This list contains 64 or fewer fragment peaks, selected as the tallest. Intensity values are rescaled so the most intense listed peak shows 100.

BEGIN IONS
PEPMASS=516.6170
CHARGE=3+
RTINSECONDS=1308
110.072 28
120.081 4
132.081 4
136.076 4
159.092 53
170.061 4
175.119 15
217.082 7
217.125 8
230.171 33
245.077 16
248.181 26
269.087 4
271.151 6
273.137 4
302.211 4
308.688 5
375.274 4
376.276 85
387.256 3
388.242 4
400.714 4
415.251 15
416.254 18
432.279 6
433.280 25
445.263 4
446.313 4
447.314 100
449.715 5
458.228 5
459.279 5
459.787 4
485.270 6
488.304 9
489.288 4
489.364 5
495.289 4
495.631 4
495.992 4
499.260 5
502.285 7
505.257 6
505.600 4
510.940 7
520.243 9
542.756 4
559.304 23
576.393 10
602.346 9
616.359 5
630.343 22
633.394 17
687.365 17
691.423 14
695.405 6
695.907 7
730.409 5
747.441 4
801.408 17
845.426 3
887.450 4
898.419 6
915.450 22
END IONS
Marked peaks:
- immonium W, 159.092
- tag ion, 230.171
- y3-NH3^2, 308.688
- y1, 376.276
- a2, 387.256
- b2, 415.251
- y2, 447.314
- b3, 502.285
- p-NH3^3, 510.940
- b4, 559.304
- a5, 602.346
- b5, 630.343
- y3, 633.394
- b6, 687.365
- y4-NH3, 730.409
- y4, 747.441
- b7, 801.408
- a8, 887.450
- b8-NH3, 898.419
- b8, 915.450
Suggested sequence: [+229.1629]-GQSGAGNNWAK[+229.1629] (firm, 99%)
Mass error: +2.2 ppm | Matched intensity: 58% | Backbone bonds with an ion: 9 of 10 | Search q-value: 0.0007

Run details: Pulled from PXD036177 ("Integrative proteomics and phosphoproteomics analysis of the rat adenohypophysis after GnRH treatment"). Sample from Rattus norvegicus. Experimental condition: material: adenohypophysis; multiplexed conditions: negative control and GnRH (gonadorelin) treated. Peptides were produced with trypsin as the protease. Data were collected with HCD fragmentation on Q Exactive HF.